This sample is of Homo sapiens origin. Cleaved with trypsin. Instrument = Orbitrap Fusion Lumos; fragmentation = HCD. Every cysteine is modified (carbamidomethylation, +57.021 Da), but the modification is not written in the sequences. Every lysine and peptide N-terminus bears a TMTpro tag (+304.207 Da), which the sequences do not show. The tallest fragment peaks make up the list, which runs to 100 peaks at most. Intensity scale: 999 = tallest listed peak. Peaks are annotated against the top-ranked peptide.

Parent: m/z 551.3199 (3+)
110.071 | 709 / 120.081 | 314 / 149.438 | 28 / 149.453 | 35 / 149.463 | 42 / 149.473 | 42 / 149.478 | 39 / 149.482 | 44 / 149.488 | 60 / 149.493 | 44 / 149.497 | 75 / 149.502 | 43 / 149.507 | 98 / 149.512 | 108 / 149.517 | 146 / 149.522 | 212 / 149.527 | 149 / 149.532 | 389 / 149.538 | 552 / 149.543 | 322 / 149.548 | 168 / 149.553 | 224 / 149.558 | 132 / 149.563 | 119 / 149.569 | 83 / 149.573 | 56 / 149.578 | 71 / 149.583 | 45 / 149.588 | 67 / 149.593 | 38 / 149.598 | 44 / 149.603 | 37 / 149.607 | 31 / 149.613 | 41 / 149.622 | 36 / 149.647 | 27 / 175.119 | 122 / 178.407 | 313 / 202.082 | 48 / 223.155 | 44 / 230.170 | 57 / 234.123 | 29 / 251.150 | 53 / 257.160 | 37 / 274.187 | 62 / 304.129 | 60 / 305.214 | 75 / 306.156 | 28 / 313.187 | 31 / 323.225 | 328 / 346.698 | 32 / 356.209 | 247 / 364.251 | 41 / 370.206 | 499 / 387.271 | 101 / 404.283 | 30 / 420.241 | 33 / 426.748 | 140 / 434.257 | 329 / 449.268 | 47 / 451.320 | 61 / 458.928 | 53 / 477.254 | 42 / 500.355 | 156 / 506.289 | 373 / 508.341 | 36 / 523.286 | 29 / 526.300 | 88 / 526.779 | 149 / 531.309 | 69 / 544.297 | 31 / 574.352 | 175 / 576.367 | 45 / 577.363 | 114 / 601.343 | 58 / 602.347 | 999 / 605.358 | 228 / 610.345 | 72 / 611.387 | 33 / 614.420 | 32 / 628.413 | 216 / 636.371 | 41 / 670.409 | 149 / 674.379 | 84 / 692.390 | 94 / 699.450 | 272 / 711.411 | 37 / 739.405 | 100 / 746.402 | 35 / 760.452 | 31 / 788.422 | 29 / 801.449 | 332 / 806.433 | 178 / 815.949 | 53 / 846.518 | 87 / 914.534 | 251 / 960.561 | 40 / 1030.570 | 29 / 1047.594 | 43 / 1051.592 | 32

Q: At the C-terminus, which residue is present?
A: Arginine, symbol R.

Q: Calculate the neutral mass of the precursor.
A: First m/z − 1.00728, then × 3: 1650.938 Da.

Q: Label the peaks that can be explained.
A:
* 602.35 = y_11++
* 506.29 = b_3
* 120.08 = imm. F
* 699.45 = y_6
* 605.36 = b_4
* 628.41 = y_5
* 806.43 = b_6
* 500.36 = y_4
* 175.12 = y_1
* 577.36 = a_4
* 387.27 = y_3
* 692.39 = b_5
* 846.52 = y_7
* 674.38 = b_5-H2O
* 305.21 = whole tag
* 274.19 = y_2
* 449.27 = b_2
* 1047.59 = y_9
* 960.56 = y_8
* 257.16 = y_2-NH3
* 611.39 = y_5-NH3
* 313.19 = int. AQL
* 788.42 = b_6-H2O
* 1030.57 = y_9-NH3

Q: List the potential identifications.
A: GSGVSNFAQLIVR
Reliability: very strong, 99%

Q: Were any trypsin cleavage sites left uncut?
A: No, none.

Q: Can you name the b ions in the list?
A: b2, b3, b4, b5 and b6.